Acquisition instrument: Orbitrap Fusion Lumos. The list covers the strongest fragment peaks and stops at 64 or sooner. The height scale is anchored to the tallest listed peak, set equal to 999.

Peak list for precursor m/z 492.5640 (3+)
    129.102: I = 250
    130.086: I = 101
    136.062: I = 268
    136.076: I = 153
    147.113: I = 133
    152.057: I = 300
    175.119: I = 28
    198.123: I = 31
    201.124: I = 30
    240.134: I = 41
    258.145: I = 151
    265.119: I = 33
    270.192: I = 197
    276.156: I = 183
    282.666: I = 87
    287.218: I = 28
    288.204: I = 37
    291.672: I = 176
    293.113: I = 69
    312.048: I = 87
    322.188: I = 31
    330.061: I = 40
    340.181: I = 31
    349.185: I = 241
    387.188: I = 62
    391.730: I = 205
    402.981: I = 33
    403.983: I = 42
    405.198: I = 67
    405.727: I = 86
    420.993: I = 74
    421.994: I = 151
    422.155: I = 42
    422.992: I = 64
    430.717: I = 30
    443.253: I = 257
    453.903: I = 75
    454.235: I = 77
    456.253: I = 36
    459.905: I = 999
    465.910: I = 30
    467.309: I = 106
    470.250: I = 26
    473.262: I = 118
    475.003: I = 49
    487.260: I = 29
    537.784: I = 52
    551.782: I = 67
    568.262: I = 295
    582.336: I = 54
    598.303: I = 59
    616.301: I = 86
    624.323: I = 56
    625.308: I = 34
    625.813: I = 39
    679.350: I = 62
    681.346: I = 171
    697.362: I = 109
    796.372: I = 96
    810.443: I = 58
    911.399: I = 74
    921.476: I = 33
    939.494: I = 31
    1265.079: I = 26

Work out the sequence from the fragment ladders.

A precursor at m/z 492.5640 with charge 3+ means a neutral mass of 1474.670 Da.

y ions, from the C-terminus, starting at water plus a proton (19.018):
y1 147.113: +128.095 = K
y2 276.156: +129.043 = E
y3 405.198: +129.042 = E
y4 568.262: +163.064 = Y
y5 681.346: +113.084 = L/I
y6 796.372: +115.026 = D
y7 911.399: +115.027 = D
Delta mass, final y ion to intact peptide (MH+): 564.28 = a stretch of undetermined residues

These singly charged ions give only part of the sequence: <564.28>DDLYEEK. L stands for leucine or isoleucine, which have the same mass.

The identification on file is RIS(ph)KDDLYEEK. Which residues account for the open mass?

RIS(ph)K accounts for the 564.28 gap (calc. 564.278).
Total: 1474.670 Da calculated, 1474.670 Da from the precursor.

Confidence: 0.99
Peaks accounted for: {"129.102": "y1-H2O", "130.086": "y1-NH3", "136.076": "immonium Y", "147.113": "y1", "258.145": "y2-H2O", "265.119": "internal YE-CO", "270.192": "b2", "276.156": "y2", "291.672": "b5-H3PO4^2", "293.113": "internal YE", "349.185": "b6-H3PO4^2", "387.188": "y3-H2O", "405.198": "y3", "405.727": "b7-H3PO4^2", "422.155": "internal YEE", "459.905": "precursor-H3PO4^3", "467.309": "b4-H3PO4", "487.260": "b8-H3PO4^2", "551.782": "b9-H3PO4^2", "568.262": "y4", "582.336": "b5-H3PO4", "616.301": "b10-H3PO4^2", "681.346": "y5", "697.362": "b6-H3PO4", "796.372": "y6", "810.443": "b7-H3PO4", "911.399": "y7"}